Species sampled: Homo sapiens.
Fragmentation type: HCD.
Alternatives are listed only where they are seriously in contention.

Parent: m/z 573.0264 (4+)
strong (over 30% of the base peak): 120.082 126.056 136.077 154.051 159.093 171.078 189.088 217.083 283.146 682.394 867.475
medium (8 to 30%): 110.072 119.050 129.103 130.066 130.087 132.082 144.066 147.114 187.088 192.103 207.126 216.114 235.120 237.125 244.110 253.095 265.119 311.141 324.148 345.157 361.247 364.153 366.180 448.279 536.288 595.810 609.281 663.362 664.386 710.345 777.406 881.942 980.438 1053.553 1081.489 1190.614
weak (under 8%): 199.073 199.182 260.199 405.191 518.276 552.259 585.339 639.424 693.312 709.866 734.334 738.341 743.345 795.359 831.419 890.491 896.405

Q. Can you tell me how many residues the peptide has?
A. It contains 19 residues.

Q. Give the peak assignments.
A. y(1) +K at 147.114, y(2) +I at 260.199, y(3) +T at 361.247, y(4) +S at 448.279, y(5) +H at 585.339, y(6) +P at 682.394, y(8) +GQ at 867.475, y(9) +W at 1053.553, y(10) +H at 1190.614, y(10)++ at 595.810, y(12)++ +LD at 709.866, y(14)++ +GW at 831.419, y(15)++ +T at 881.942, b(2) +SE at 217.083, b(3) +F at 364.153, y(1)-H2O at 129.103, y(1)-NH3 at 130.087, y(6)-H2O at 664.386, y(9)-H2O++ at 518.276, b(2)-H2O at 199.073, a(2) at 189.088, internal PH-CO at 207.126, internal GW-CO at 216.114, internal PH at 235.120, internal YT-CO at 237.125, internal GW at 244.110, internal DH at 253.095, internal YT at 265.119, internal FY-CO at 283.146, internal FY at 311.141, internal HW at 324.148, internal TGW at 345.157, internal LDH at 366.180, internal PHSTI at 536.288, internal WLDH at 552.259, imm. H at 110.072, imm. F at 120.082, imm. Y at 136.077, imm. W at 159.093

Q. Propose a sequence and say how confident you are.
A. SEFYTGWLDHWGQPHSTIK
Estimated confidence: 0.99
Alternatives: nothing close

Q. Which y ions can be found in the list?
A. y1, y2, y3, y4, y5, y6, y8, y9, y10, y12, y14 and y15.

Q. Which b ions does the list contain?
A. b2 and b3.

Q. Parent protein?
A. Beta-galactosidase (GLB1, P16278), residues 267 to 285.